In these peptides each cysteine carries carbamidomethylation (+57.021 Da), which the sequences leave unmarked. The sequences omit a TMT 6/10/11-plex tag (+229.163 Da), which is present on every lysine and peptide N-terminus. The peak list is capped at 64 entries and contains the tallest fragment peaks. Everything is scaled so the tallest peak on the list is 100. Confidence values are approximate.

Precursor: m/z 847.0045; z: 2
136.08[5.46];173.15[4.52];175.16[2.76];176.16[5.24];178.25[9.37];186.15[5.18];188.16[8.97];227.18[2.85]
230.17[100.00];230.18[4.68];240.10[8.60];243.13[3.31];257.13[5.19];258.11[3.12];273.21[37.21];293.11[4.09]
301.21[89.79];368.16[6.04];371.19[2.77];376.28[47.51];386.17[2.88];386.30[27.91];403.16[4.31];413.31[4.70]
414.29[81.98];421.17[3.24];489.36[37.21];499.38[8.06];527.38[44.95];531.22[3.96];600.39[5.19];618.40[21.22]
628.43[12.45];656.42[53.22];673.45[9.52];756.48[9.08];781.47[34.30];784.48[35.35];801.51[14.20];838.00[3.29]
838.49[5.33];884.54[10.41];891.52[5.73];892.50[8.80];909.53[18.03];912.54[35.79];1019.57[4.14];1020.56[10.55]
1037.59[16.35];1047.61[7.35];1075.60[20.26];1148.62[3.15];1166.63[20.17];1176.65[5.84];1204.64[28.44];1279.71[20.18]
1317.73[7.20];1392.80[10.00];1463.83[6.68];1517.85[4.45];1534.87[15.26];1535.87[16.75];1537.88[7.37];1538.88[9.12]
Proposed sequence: AILEQQYELK [almost certain, 99%]
Chemical formula: C72[13C]8H131N15[15N]2O22
Matched intensity: 88%
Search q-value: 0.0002
Source protein: non-specific serine/threonine protein kinase (Dhaf_3844, B8FS72)
Position in protein: 508-517
Neutral mass: 1691.994 Da
What each peak is: {"136.08": "imm. Y", "227.18": "internal-IL", "230.17": "intact tag", "240.10": "internal-EQ-H2O", "243.13": "internal-LE", "257.13": "internal-QQ", "258.11": "internal-EQ", "273.21": "a1", "293.11": "internal-YE", "301.21": "b1", "368.16": "internal-EQQ-H2O", "371.19": "internal-LEQ", "376.28": "y1", "386.17": "internal-EQQ", "386.30": "a2", "403.16": "internal-QYE-H2O", "414.29": "b2", "421.17": "internal-QYE", "489.36": "y2", "499.38": "a3", "527.38": "b3", "600.39": "y3-H2O", "618.40": "y3", "628.43": "a4", "656.42": "b4", "756.48": "a5", "781.47": "y4", "784.48": "b5", "838.00": "prec-H2O^2", "838.49": "prec-NH3^2", "884.54": "a6", "891.52": "y5-H2O", "892.50": "y5-NH3", "909.53": "y5", "912.54": "b6", "1019.57": "y6-H2O", "1020.56": "y6-NH3", "1037.59": "y6", "1047.61": "a7", "1075.60": "b7", "1148.62": "y7-H2O", "1166.63": "y7", "1176.65": "a8", "1204.64": "b8", "1279.71": "y8", "1317.73": "b9", "1392.80": "y9"}

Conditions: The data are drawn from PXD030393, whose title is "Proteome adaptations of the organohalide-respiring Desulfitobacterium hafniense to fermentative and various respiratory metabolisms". The biological material was derived from Desulfitobacterium hafniense DCB-2. The sample: strain: DCB-2; material: cells; extract: OFF-Gel peptide fraction; fraction: 02. enzyme=trypsin. The peptide ions were fragmented by HCD; the mass spectrometer was Orbitrap Fusion Lumos.